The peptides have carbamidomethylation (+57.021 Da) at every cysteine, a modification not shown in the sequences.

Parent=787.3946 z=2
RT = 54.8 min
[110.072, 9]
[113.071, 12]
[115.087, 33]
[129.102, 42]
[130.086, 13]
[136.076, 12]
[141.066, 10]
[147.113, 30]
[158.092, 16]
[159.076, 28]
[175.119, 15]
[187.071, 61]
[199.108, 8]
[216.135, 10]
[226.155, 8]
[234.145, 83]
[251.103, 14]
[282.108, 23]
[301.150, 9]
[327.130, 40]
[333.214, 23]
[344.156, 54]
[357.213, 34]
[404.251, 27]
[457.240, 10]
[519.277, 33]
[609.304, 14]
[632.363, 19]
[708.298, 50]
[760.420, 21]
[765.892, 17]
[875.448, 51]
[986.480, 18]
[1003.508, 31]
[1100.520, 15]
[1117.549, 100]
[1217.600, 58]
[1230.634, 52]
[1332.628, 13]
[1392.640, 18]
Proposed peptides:
* GER(cit)LNQDQLDAVSK - 99%
Modified residues: citrullination on R3
Molecular formula: C64H108N20O26
Calculated mass: 1572.7744 Da
Precursor mass error: +0.2 ppm
Bond coverage: 12 of 13
From protein: Caprin-1 (CAPRIN1, Q14444)
Location: 85-98
Precursor neutral mass: 1572.775 Da
Fragment ions:
- 1117.549: y10
- 234.145: y2
- 187.071: b2
- 344.156: b3
- 1230.634: y11
- 875.448: y8
- 129.102: y1-H2O
- 327.130: b3-NH3
- 519.277: y5
- 1003.508: y9
- 147.113: y1
- 159.076: a2
- 404.251: y4
- 333.214: y3
- 760.420: y7
- 632.363: y6
- 986.480: y9-NH3
- 1100.520: y10-NH3
- 130.086: y1-NH3
- 457.240: b4
- 216.135: y2-H2O

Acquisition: The analysed material came from Homo sapiens. The sample: material: saliva; clinical group: healthy; fraction: 6. Protein cleavage by trypsin. Fragment ions were generated by HCD.